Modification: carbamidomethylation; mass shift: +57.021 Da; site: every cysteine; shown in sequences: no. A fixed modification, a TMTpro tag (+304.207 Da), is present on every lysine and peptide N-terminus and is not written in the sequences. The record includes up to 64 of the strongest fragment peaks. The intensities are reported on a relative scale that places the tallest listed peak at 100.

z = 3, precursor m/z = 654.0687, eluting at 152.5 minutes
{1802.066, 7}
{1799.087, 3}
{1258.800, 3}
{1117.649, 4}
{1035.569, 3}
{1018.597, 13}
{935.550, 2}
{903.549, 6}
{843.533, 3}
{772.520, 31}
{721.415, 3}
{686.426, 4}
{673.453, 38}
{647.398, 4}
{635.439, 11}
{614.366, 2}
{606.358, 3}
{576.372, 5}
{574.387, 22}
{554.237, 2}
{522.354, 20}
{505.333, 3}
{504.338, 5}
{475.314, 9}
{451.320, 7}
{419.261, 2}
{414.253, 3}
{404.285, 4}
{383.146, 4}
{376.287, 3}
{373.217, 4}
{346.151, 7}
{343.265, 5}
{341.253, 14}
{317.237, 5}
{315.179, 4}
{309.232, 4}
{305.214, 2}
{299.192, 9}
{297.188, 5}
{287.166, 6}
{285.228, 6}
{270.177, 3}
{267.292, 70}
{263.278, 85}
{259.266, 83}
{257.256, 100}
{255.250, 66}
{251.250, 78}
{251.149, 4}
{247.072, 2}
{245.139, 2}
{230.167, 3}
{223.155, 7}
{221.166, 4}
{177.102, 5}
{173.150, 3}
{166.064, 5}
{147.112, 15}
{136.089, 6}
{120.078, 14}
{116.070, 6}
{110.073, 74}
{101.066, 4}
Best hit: VAVVVMDVAHLAK
Conf.: near certain
PTMs: only the fixed ones
Elemental formula: C77[13C]14H156N18[15N]4O22S
Intensity explained: 27%
Bond coverage: 11 of 12
Precursor neutral mass: 1959.184 Da
Peaks accounted for:
immonium H	110.073
whole tag	305.214
a1	376.287
b1	404.285
y1	451.320
b2	475.314
y2-NH3	505.333
y2	522.354
b3	574.387
y3	635.439
b4	673.453
b5	772.520
y5	843.533
b6	903.549
b7	1018.597
b8	1117.649

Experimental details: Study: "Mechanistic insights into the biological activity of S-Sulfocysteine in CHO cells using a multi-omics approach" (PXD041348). Organism: Cricetulus griseus. Recorded for this sample: run type: fraction series; strain: CHO-K1 GS; material: cells; extract: tryptic peptides, high pH reversed-phase fraction; fraction: fraction 4. Digested with trypsin. Run on timsTOF Pro.